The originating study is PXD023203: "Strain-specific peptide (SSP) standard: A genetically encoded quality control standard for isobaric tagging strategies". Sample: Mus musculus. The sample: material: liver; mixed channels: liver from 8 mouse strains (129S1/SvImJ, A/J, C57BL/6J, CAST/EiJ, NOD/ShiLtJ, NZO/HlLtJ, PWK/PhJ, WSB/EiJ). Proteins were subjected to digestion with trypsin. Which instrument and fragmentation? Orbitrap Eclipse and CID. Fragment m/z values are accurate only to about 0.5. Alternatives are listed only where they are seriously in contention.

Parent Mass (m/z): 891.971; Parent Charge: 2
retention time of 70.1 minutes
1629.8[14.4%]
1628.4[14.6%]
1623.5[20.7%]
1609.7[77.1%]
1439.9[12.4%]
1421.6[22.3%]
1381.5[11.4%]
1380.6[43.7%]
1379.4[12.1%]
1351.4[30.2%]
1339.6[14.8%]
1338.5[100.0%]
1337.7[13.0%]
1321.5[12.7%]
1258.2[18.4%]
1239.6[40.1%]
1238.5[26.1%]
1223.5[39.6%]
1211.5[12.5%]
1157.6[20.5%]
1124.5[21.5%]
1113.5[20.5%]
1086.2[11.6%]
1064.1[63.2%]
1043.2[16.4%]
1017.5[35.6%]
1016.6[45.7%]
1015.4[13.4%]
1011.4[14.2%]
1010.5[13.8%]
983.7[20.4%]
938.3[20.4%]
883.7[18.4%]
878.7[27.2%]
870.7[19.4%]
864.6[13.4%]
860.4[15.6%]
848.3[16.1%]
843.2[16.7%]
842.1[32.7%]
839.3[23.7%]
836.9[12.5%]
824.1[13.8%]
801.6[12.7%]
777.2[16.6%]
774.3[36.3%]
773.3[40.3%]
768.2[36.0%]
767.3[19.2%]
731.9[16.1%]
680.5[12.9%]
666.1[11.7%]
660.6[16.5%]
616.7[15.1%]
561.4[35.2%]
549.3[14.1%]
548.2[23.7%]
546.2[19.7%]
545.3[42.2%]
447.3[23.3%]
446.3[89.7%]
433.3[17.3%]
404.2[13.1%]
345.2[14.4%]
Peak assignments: y3 +GIR = 345.2, y4 +T = 446.3, y5 +V = 545.3, y7 +C[Trioxidation]A = 767.3, y9 +EN = 1010.5, y13 = 1421.6, b2 +[TMTpro]-GA = 433.3, b3 +Q = 561.4, b4 +V = 660.6, b5 +I = 773.3, b7 +EN = 1016.6, b9 +C[Trioxidation]A = 1238.5, b10 +V = 1337.7, y4 M+1 = 447.3, y5 M+1 = 546.2, b7 M+1 = 1017.5
Leading candidate: [TMTpro]-GAQVIENC[Trioxidation]AVTGIR
Assignment confidence: highly likely, 90%
Modified residues: a TMTpro tag on the N-terminus and trioxidation on C8
Elemental formula: C67[13C]7H128N20[15N]2O26S
Calculated monoisotopic mass: 1781.9266 Da
Intensity explained: 30%
Cleavages seen: 9 of 13
From protein: Sarcosine dehydrogenase, mitochondrial (Sardh, Q99LB7)
Protein positions: 229-242
Species: Mus musculus
Observed mass: 1781.927 Da
Residues whose order the peaks leave open: E6-N7, C8-A9, G12-R14